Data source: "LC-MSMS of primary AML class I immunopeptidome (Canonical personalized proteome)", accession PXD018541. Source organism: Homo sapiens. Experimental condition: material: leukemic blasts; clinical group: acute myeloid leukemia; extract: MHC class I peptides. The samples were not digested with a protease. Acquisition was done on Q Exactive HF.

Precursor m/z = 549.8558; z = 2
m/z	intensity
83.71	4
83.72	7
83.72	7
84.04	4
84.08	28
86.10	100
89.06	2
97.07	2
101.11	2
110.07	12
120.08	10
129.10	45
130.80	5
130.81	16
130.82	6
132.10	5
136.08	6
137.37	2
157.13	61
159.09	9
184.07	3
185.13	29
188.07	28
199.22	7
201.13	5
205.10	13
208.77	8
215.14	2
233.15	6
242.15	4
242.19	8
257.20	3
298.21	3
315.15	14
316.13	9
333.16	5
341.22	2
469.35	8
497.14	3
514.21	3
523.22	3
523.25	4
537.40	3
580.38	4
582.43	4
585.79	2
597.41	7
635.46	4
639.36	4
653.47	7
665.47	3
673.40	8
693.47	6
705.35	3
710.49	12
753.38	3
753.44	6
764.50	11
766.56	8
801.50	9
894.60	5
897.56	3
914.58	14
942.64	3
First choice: AILKKVIQW (prob. 99%)
Mods: none
Formula: C54H91N13O11
Calculated monoisotopic mass: 1097.6961 Da
Precursor mass error: +0.9 ppm
Explained intensity: 56%
Backbone bonds with an ion: 6 of 8
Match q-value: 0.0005
Precursor neutral mass: 1097.697 Da
Peak labels:
83.71	4	?
83.72	7	?
83.72	7	?
84.04	4	Imm-Q-NH3
84.08	28	Imm-K-NH3
86.10	100	Imm-L/I
89.06	2	?
97.07	2	?
101.11	2	Imm-K
110.07	12	?
120.08	10	?
129.10	45	?
130.80	5	?
130.81	16	?
130.82	6	?
132.10	5	?
136.08	6	?
137.37	2	?
157.13	61	a_2
159.09	9	Imm-W
184.07	3	?
185.13	29	b_2
188.07	28	?
199.22	7	?
201.13	5	?
205.10	13	y_1
208.77	8	?
215.14	2	?
233.15	6	?
242.15	4	internal-IQ
242.19	8	internal-LK
257.20	3	internal-KK
298.21	3	b_3
315.15	14	y_2-H2O
316.13	9	y_2-NH3
333.16	5	y_2
341.22	2	internal-VIQ
469.35	8	internal-LKKV
497.14	3	?
514.21	3	?
523.22	3	?
523.25	4	?
537.40	3	?
580.38	4	?
582.43	4	?
585.79	2	?
597.41	7	?
635.46	4	b_6-H2O
639.36	4	?
653.47	7	b_6
665.47	3	?
673.40	8	y_5
693.47	6	?
705.35	3	?
710.49	12	?
753.38	3	?
753.44	6	?
764.50	11	?
766.56	8	b_7
801.50	9	y_6
894.60	5	?
897.56	3	y_7-NH3
914.58	14	y_7
942.64	3	?